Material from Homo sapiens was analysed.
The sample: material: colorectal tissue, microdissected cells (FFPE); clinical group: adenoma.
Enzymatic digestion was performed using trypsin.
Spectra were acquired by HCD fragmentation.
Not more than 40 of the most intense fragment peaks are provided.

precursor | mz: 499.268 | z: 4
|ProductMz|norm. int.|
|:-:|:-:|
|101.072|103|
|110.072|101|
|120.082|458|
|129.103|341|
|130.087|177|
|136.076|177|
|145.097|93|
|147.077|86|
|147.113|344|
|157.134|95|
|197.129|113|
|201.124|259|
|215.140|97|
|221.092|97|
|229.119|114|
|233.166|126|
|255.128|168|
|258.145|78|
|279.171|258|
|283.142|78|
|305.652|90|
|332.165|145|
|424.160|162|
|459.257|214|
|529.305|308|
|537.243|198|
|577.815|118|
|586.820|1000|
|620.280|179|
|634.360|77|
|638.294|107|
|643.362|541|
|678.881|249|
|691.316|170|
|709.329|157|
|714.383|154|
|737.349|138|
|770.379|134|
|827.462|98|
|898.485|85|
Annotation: y1 +K = 147.113 | y4 +PSQ = 459.257 | y9++ = 529.305 | y10++ +D = 586.820 | y11++ +L = 643.362 | y12++ +A = 678.881 | b4 = 424.160 | b5 +L = 537.243 | b6 +T = 638.294 | b7 +A = 709.329 | y1-H2O = 129.103 | y1-NH3 = 130.087 | y2-NH3 = 258.145 | y10-H2O++ = 577.815 | y11-H2O++ = 634.360 | b6-H2O = 620.280 | b7-H2O = 691.316 | int(LT-H2O) = 197.129 | int(TV) = 201.124 | int(LT) = 215.140 | int(LD) = 229.119 | immonium Q = 101.072 | immonium H = 110.072
Top candidate: DNHGLTALDTVRELPSQK
Match probability: 90%
Other contenders: nothing close
Modified residues: none
Formula: C84H140N26O30
Calculated monoisotopic mass: 1993.0229 Da
Cleavages seen: 8 of 17
Protein's organism: Homo sapiens
Measured neutral mass: 1993.043 Da